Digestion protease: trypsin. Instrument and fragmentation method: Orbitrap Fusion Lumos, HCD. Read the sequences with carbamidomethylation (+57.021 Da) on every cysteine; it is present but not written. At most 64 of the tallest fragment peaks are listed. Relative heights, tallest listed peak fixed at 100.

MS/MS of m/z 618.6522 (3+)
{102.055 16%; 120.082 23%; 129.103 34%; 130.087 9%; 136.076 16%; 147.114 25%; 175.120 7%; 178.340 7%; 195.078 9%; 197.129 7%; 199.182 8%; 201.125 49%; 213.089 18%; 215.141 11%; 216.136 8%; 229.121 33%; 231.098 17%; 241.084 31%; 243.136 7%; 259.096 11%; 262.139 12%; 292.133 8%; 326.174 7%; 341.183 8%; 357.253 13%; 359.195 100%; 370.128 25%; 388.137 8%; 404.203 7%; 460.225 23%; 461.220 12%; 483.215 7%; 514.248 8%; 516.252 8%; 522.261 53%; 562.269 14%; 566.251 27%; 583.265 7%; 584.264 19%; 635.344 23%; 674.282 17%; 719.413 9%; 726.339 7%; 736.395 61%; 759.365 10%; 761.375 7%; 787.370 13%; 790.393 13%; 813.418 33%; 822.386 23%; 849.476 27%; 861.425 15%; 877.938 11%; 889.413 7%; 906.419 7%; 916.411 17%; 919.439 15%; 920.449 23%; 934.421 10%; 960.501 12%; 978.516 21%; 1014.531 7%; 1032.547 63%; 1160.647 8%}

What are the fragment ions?
E immonium at 102.055, F immonium at 120.082, y1-H2O at 129.103, y1-NH3 at 130.087, y1 at 147.114, a2 at 201.125, b2 at 229.121, SGF internal at 292.133, y3 at 357.253, b9^2+ at 460.225, y6 at 719.413, y14-NH3^2+ at 761.375, y15^2+ at 813.418, y16^2+ at 877.938, b9 at 919.439, y9-H2O at 1014.531, y9 at 1032.547, y10 at 1160.647

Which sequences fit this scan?
VESGFSSKPSEFTNPLK (99%)
Likely co-fragmented peptide: EEEITLYPDK [z=2] - b2 at 259.096, y2 at 262.139, y3 at 359.195, b3 at 388.137, y4 at 522.261, y5 at 635.344, y6 at 736.395, y7 at 849.476, y8 at 978.516